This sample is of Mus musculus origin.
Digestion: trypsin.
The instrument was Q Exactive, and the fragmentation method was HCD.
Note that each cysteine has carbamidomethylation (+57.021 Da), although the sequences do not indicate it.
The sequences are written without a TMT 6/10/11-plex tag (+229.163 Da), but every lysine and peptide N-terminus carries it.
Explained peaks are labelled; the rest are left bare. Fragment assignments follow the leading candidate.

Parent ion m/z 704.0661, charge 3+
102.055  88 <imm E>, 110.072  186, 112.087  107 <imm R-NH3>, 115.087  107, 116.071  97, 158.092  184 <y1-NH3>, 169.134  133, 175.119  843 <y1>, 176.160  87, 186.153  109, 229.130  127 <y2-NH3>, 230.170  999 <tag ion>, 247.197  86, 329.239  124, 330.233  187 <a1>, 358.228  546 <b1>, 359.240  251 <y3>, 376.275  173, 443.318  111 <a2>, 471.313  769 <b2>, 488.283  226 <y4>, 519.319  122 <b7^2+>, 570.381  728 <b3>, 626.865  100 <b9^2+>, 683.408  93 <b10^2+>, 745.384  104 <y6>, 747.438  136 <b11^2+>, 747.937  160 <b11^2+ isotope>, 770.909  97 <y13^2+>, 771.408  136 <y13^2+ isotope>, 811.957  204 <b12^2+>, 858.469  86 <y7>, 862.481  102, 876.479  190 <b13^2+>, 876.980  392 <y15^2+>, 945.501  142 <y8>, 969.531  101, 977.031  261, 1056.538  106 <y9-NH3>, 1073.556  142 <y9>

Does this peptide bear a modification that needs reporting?
No, there is none to report.

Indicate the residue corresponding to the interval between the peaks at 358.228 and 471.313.
The spacing of 113.085 matches leucine or isoleucine (L/I), whose residue mass is 113.084.

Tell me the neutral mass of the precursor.
With 1.00728 as the proton mass, (m/z − 1.00728) × 3 = 2109.176 Da.

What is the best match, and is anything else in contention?
QLVPVRDQSLQEELAR - 99%